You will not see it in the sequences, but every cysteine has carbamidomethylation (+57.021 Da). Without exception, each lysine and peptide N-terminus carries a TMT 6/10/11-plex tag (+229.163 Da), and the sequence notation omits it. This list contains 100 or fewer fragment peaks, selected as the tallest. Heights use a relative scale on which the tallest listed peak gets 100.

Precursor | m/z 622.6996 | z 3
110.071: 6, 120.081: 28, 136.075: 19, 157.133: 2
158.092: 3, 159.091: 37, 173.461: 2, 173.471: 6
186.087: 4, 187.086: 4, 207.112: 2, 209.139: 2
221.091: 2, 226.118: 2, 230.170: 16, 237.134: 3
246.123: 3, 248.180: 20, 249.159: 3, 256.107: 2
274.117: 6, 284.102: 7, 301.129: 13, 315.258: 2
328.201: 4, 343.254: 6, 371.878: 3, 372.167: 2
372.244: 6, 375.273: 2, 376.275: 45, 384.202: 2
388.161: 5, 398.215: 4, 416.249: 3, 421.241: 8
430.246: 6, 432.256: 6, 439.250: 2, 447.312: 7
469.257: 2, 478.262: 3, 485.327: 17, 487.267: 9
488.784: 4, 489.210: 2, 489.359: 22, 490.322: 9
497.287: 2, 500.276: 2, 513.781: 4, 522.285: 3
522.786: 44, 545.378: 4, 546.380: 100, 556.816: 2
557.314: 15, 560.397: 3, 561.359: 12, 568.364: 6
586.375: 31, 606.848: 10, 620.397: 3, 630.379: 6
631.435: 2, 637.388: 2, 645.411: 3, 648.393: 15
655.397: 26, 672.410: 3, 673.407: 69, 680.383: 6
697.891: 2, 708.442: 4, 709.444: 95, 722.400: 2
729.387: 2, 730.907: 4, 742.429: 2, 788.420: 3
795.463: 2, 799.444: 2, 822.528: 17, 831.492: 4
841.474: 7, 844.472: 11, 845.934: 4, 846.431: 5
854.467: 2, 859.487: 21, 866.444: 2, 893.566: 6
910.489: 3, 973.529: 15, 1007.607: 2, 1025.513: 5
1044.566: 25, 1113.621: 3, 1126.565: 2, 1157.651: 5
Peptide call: AALTSWNALYGLK [very high]
Modified residues: only the fixed ones
Explained intensity: 63%
From protein: Alcohol dehydrogenase-like protein (CTHT_0049370, G0SB93)
Measured neutral mass: 1865.077 Da
Order not shown by the fragments: A1-A2
Peak identities: y(3) at 546.380; y(4) at 709.444; b(5) at 673.407; y(1) at 376.275; imm W at 159.091; b(4) at 586.375; b(5)-H2O at 655.397; b(8) at 1044.566; y(2) at 489.359; b(6) at 859.487; imm Y at 136.075; y(5) at 822.528; b(3) at 485.327; cleaved tag at 230.170; b(7) at 973.529; int. WN at 301.129; b(6)-H2O at 841.474; b(2) at 372.244; y(6) at 893.566; int. SW at 274.117; b(4)-H2O at 568.364; b(9) at 1157.651; int. SWN at 388.161; a(6) at 831.492; int. NA at 186.087; int. NA-CO at 158.092; int. SW-CO at 246.123; a(5) at 645.411; y(7) at 1007.607; int. YG at 221.091; int. SW-H2O at 256.107; int. WNA at 372.167; int. TSWN at 489.210

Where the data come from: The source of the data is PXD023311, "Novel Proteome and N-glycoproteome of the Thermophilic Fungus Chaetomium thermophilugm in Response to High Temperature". Organism: Thermochaetoides thermophila. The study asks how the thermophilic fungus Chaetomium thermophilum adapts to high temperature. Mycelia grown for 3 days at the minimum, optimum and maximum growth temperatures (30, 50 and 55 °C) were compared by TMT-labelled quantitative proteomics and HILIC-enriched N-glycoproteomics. Sample details: strain: CGMCC 3.17990; material: mycelium; medium: CCM medium; time: 3 days growth; temperature: 30, 50 and 55 °C mixed in one TMT set; fraction: 18. Enzymatic digestion was performed using trypsin. The measurements used Q Exactive Plus as the mass spectrometer and HCD for fragmentation.